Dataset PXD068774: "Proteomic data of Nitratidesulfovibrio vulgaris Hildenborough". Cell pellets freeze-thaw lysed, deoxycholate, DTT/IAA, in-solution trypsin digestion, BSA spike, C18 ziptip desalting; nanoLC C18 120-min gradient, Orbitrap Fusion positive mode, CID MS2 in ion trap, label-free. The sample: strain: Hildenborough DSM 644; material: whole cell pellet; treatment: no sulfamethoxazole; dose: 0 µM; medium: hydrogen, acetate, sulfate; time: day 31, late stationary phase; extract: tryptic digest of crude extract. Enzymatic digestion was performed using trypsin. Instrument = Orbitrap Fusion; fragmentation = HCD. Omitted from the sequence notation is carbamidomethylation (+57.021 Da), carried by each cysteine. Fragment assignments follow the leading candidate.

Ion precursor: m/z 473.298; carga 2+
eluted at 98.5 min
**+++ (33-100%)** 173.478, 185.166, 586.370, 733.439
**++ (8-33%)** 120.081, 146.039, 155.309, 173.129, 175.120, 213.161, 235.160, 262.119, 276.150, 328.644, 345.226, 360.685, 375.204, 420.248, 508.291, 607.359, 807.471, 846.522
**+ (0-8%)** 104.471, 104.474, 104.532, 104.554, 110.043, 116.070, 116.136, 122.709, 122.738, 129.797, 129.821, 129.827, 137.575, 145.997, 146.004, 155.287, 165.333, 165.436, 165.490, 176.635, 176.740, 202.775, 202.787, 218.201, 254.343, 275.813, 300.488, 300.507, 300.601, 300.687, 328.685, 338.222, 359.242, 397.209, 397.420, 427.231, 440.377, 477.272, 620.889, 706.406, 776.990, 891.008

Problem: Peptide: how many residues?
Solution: 8 amino acid residues.

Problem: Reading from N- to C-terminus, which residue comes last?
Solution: Arginine (R).

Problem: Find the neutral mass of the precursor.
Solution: With 1.00728 as the proton mass, (m/z − 1.00728) × 2 = 944.581 Da.

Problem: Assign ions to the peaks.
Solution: y(1) +R (175.120), y(3) +LA (359.242), y(5) +NL (586.370), y(6) +F (733.439), y(7) +L (846.522), b(2) +VL (213.161), a(2) (185.166), LFN internal (375.204), imm(F) (120.081)

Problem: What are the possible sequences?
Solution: VLFNLLAR (confidence 0.99)